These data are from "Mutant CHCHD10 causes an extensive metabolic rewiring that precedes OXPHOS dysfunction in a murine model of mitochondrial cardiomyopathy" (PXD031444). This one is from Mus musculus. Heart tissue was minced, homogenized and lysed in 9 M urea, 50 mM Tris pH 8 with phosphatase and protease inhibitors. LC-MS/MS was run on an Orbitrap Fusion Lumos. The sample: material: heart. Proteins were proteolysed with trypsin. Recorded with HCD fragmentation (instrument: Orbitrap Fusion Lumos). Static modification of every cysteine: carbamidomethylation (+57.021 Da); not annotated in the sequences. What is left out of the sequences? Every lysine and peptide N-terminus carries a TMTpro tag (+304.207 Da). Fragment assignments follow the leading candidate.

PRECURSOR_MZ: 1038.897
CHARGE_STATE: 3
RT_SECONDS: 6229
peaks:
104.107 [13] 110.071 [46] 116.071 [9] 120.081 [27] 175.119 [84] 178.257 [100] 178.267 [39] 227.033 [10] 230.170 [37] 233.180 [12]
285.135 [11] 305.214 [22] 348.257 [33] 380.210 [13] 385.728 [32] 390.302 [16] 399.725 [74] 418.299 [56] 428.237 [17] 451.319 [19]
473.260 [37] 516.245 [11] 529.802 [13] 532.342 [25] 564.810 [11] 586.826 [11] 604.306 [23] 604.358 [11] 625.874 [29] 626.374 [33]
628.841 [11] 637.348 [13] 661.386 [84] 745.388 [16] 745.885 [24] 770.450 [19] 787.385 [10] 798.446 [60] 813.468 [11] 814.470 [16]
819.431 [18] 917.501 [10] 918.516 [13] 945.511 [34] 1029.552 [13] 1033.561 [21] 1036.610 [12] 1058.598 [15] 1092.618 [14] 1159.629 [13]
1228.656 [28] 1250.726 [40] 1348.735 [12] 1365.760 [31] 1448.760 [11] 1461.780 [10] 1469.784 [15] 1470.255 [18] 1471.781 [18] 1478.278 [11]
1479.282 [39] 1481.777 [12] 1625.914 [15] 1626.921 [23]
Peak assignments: 175.119 [y1], 604.306 [y5], 1036.610 [y6], 625.874 [y8^2], 1365.760 [y9], 1625.914 [y11], 813.468 [y11^2], 418.299 [b1], 532.342 [b2], 661.386 [b3], 798.446 [b4], 399.725 [b4^2], 945.511 [b5], 473.260 [b5^2], 1058.598 [b6], 529.802 [b6^2], 586.826 [b7^2], 637.348 [b8^2], 745.388 [b10^2], 1348.735 [y9-17], 628.841 [b8-17^2], 1461.780 [b20-18^2], 390.302 [a1], 770.450 [a4], 285.135 [int(HF)], 110.071 [Imm-H], 120.081 [Imm-F], 305.214 [intact tag], 626.374 [y8^2+i], 745.885 [b10^2+i], 1626.921 [y11+i]
Peptide candidates: {"LNEHFLNTTDFLDTIKSNLDR": "99%"}
Matched intensity: 57%; Observed mass: 3113.669 Da